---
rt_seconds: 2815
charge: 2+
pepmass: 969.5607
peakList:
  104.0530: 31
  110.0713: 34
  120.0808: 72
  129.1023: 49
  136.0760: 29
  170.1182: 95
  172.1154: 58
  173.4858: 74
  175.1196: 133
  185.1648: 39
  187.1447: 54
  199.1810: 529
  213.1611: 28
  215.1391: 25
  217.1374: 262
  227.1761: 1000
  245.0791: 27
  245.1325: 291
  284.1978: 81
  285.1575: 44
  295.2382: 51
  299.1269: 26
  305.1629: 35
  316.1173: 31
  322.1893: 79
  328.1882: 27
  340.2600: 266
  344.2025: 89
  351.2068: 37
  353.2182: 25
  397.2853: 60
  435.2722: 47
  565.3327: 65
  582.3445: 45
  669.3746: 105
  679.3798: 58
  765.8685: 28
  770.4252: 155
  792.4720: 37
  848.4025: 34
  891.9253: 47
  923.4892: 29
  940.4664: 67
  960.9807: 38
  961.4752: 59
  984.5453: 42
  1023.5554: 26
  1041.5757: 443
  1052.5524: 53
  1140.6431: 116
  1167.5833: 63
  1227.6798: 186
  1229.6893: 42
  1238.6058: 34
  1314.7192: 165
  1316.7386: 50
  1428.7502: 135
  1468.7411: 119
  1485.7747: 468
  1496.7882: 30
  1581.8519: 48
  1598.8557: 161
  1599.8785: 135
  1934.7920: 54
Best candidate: LLIIGNSSVGK[hydroxyisobutyryl]TSFLFR (0.35); else ILIIGNSSVGK[hydroxyisobutyryl]TSFLFR (0.35); else LLLIGNSSVGK[hydroxyisobutyryl]TSFLFR (0.15)
These differ only by I and L, which have the same mass.
Measured neutral mass: 1937.107 Da
Annotated peaks (best match): 175.1196 [y1], 322.1893 [y2], 435.2722 [y3], 582.3445 [y4], 669.3746 [y5], 770.4252 [y6], 984.5453 [y7], 1041.5757 [y8], 1140.6431 [y9], 1227.6798 [y10], 1314.7192 [y11], 1428.7502 [y12], 1485.7747 [y13], 1598.8557 [y14], 227.1761 [b2], 340.2600 [b3], 305.1629 [y2-NH3], 1023.5554 [y8-H2O], 1468.7411 [y13-NH3], 199.1810 [a2], 284.1978 [int(IIG)], 285.1575 [int(IGN)], 397.2853 [int(LIIG)], 120.0808 [F immonium]

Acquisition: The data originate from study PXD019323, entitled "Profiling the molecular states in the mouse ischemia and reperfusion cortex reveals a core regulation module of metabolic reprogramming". Sample from Mus musculus. Enzymatic digestion was performed using trypsin. The instrument in this experiment was Q Exactive Plus; ions were fragmented by HCD.